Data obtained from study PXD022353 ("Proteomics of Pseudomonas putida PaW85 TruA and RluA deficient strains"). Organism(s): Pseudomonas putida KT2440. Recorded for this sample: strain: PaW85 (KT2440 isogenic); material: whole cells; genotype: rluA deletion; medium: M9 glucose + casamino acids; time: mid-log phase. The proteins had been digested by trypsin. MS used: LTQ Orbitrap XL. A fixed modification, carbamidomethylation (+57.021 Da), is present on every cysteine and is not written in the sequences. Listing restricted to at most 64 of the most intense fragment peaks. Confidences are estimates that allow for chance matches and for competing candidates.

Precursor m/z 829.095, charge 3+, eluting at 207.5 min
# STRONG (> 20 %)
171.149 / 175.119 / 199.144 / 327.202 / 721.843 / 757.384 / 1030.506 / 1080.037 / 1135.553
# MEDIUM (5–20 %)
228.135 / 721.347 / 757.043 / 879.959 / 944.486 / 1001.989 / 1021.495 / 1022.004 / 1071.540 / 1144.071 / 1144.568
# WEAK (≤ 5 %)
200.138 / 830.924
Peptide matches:
1. VVQVGDEVEVMVLDIDEERRR (probable)
Theoretical neutral mass: 2484.2642 Da
Backbone bonds with an ion: 7 of 20
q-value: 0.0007
Protein match: 30S ribosomal protein S1 (rpsA, Q88M03)
Protein positions: 339-359
Observed mass: 2484.263 Da
Order not fixed by the main ion series: V8-R20
Fragment matches: {"1030.506": "y17^2", "327.202": "b3", "1080.037": "y18^2", "171.149": "a2", "175.119": "y1", "199.144": "b2", "1135.553": "y19-17^2", "1022.004": "y17-18^2 iso1", "1144.568": "y19^2 iso1", "944.486": "y15^2", "228.135": "internal VQ", "1021.495": "y17-18^2", "1144.071": "y19^2", "1001.989": "y16^2", "879.959": "y14^2", "200.138": "internal VQ-28"}